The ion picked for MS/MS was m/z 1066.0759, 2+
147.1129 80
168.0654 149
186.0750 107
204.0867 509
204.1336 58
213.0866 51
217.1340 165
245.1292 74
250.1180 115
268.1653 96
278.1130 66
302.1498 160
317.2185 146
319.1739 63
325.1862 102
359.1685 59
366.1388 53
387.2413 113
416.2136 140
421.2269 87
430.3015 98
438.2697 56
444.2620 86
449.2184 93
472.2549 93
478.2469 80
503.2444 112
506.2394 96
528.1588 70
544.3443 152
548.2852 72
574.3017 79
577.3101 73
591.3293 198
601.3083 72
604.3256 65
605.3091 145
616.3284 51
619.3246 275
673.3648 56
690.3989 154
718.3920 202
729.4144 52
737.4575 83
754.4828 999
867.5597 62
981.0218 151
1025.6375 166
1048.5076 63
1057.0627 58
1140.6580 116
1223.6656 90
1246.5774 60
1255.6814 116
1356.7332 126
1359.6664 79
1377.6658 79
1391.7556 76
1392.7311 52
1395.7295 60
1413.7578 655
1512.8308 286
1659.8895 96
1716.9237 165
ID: LGPFGFVGTDDGTIPLNLGLK
Match confidence: 99%
Competing matches: -
Mods: none
Theoretical neutral mass: 2130.1361 Da
Matched intensity: 69%
Bond coverage: 16 of 20
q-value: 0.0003
Observed mass: 2130.137 Da
Peak labels: 147.1129 -> y1; 217.1340 -> internal PF-CO; 245.1292 -> internal PF; 268.1653 -> b3; 302.1498 -> internal GPF; 317.2185 -> y3; 325.1862 -> internal PLN; 359.1685 -> internal GPFG; 430.3015 -> y4; 438.2697 -> internal IPLN; 444.2620 -> a5; 449.2184 -> internal PFGF; 472.2549 -> b5; 544.3443 -> y5; 548.2852 -> internal PFGFV; 591.3293 -> a6; 601.3083 -> b6-H2O; 605.3091 -> internal PFGFVG; 619.3246 -> b6; 690.3989 -> a7; 718.3920 -> b7; 737.4575 -> y7-NH3; 754.4828 -> y7; 867.5597 -> y8; 981.0218 -> y19++; 1025.6375 -> y10; 1057.0627 -> prec-H2O++; 1140.6580 -> y11; 1246.5774 -> b13-H2O; 1255.6814 -> y12; 1356.7332 -> y13; 1359.6664 -> b14-H2O; 1377.6658 -> b14; 1413.7578 -> y14; 1512.8308 -> y15; 1659.8895 -> y16; 1716.9237 -> y17

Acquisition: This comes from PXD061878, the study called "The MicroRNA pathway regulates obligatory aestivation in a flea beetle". The sample was obtained from Psylliodes chrysocephalus. Sample details: material: whole body, adult females (pool of 4). Proteolytic enzyme: trypsin. Instrument: Q Exactive, HCD.